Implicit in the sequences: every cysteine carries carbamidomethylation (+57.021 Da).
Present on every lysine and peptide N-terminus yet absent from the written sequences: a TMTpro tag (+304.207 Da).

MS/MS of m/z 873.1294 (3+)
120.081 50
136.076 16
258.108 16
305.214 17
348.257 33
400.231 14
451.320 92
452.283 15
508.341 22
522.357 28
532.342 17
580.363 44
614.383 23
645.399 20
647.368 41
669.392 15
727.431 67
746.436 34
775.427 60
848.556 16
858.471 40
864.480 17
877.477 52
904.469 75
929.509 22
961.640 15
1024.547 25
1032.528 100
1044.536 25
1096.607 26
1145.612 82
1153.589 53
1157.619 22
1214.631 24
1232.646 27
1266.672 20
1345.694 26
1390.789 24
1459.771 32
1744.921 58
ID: NLDQEQLSQVLDAMFEK at M+1
Confidence: 90%
Modifications: only the fixed ones
Formula: C102[13C]14H188N24[15N]4O37S
Theoretical neutral mass: 2615.3762 Da
Share of listed intensity explained: 61%
Bond coverage: 14 of 16
Interpreted peaks:
immonium F 120.081
int QE 258.108
intact tag 305.214
y1 451.320
b2 532.342
y2 580.363
b3 647.368
y3 727.431
b4 775.427
y4 858.471
b5 904.469
y5 929.509
b6 1032.528
y6 1044.536
b7 1145.612
y7 1157.619
b8-H2O 1214.631
b8 1232.646
b10 1459.771

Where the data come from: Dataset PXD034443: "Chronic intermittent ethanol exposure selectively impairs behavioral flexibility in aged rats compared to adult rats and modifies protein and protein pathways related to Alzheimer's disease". Species: Rattus norvegicus. Experimental condition: material: hippocampus; time: aged (70 weeks old at start); tmt mix: ethanol gavage and water gavage rats; fraction: 8. Digestion protease: trypsin. Instrument: Q Exactive HF.